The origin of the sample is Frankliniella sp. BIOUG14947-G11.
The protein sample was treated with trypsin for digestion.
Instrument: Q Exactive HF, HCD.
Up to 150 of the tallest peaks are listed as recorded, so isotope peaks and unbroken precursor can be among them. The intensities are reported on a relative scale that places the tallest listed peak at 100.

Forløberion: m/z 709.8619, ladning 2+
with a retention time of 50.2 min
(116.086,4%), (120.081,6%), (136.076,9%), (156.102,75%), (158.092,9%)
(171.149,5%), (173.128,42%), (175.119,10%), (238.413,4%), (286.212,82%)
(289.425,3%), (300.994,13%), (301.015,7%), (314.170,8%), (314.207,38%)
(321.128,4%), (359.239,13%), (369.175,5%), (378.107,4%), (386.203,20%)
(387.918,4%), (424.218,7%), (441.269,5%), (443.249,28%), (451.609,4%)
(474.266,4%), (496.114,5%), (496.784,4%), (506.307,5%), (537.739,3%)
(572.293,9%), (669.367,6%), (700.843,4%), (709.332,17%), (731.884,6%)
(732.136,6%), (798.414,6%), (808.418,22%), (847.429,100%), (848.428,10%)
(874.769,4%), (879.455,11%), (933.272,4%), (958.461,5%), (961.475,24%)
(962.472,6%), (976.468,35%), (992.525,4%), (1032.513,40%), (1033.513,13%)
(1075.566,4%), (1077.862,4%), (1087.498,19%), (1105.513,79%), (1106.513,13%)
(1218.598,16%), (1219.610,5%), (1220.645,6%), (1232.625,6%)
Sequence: K[Lactyl]LEEPFEDAIR
Reliability: probable
Elemental formula: C63H99N15O22
Theoretical neutral mass: 1417.7089 Da
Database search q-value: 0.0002
Observed mass: 1417.709 Da
Labelled peaks: imm. F (120.08) | y1-NH3 (158.09) | a1 (173.13) | y1 (175.12) | a2 (286.21) | b2 (314.21) | y3 (359.24) | y7²⁺ (424.22) | b3 (443.25) | y4 (474.27) | b4 (572.29) | y7 (847.43) | y7 13C (848.43) | y8-H2O (958.46) | y8 (976.47) | y9-H2O (1087.50) | y9 (1105.51) | y9 13C (1106.51) | y10 (1218.60) | y10 13C (1219.61)